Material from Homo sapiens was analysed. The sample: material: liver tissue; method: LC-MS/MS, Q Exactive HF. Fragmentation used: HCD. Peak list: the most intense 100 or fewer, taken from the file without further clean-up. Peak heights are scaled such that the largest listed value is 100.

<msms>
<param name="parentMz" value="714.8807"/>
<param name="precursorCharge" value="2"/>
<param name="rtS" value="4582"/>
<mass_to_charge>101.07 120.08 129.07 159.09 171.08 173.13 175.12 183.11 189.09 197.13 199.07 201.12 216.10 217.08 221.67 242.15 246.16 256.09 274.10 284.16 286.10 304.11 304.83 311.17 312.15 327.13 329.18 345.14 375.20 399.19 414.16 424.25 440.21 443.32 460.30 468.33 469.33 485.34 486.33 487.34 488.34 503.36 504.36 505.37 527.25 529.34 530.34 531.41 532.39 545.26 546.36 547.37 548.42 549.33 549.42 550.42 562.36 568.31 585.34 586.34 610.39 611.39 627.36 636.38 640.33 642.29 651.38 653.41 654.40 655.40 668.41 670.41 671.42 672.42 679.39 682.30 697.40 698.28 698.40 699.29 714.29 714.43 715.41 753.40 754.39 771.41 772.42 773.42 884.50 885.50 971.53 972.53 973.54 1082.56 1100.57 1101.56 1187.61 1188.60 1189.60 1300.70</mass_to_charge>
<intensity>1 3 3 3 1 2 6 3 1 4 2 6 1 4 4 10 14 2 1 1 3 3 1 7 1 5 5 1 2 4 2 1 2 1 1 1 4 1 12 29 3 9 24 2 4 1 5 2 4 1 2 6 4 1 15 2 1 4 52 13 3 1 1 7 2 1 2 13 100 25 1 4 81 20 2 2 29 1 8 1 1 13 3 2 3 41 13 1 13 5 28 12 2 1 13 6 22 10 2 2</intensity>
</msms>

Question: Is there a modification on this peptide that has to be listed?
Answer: No, none.

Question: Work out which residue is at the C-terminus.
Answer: Arginine, i.e. R.

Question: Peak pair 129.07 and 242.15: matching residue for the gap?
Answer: A difference of 113.08 is observed; it matches leucine or isoleucine (L/I), residue mass 113.08.

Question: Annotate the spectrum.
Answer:
- y1 +R, 175.12
- y2 +A, 246.16
- y3 +E, 375.20
- y5 +PI, 585.34
- y6 +W, 771.41
- y7 +L, 884.50
- y8 +S, 971.53
- y9 +E, 1100.57
- y10 +S, 1187.61
- y11 +L, 1300.70
- b2 +GA, 129.07
- b3 +L, 242.15
- b4 +S, 329.18
- b6 +ES, 545.26
- y5-NH3, 568.31
- y6-H2O, 753.40
- y6-NH3, 754.39
- y9-H2O, 1082.56
- b4-H2O, 311.17
- b5-H2O, 440.21
- b6-H2O, 527.25
- b7-H2O, 640.33
- a2, 101.07
- int(SES-H2O), 286.10
- int(SES), 304.11
- imm. W, 159.09
- y5 isotope, 586.34
- y6 isotope, 772.42
- y6 2nd isotope, 773.42
- y7 isotope, 885.50
- y8 isotope, 972.53
- y8 2nd isotope, 973.54
- y10 isotope, 1188.60
- y10 2nd isotope, 1189.60

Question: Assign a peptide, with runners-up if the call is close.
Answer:
1. GALSESLWPIEAR (secure)

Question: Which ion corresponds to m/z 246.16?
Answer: The peak at m/z 246.16 is y2: the last 2 residues (AR), charge 1+.

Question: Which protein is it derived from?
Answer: Beta-ureidopropionase (UPB1, Q9UBR1), residues 261 to 273.